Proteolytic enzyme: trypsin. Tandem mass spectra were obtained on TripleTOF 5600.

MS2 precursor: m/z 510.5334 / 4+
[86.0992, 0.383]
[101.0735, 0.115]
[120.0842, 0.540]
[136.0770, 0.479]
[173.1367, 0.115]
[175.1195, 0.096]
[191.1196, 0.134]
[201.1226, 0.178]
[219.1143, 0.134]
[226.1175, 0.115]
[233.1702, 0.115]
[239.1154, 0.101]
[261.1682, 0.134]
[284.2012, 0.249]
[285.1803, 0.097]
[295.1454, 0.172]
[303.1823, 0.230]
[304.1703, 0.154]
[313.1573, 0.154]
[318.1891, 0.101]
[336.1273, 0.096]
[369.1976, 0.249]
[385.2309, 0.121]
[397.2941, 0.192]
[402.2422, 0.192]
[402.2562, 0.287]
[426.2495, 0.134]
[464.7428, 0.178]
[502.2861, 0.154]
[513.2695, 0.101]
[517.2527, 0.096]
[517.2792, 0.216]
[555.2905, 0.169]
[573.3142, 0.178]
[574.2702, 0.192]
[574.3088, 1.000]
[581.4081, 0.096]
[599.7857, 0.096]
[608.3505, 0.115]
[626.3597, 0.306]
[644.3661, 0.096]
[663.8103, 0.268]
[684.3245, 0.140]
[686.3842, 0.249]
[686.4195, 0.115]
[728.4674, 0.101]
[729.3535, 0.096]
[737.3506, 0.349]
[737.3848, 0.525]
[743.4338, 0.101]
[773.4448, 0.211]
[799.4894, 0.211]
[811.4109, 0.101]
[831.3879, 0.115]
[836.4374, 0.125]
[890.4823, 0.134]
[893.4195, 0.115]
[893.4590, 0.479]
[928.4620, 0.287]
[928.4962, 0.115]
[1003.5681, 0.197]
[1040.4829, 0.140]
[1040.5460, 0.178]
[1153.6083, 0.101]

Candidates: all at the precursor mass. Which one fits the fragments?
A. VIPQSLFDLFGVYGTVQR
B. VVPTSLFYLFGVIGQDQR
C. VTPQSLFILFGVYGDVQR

Choose C, VTPQSLFILFGVYGDVQR.

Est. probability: 99%
Labelled peaks: [(175.12, "y1"), (303.18, "y2"), (402.24, "y3"), (517.28, "y4"), (574.31, "y5"), (737.35, "y6"), (836.44, "y7"), (893.46, "y8"), (1153.61, "y10"), (201.12, "b2"), (513.27, "b5"), (626.36, "b6"), (608.35, "b6-H2O"), (304.17, "internal FGV"), (86.10, "imm. L/I"), (120.08, "imm. F"), (136.08, "imm. Y")]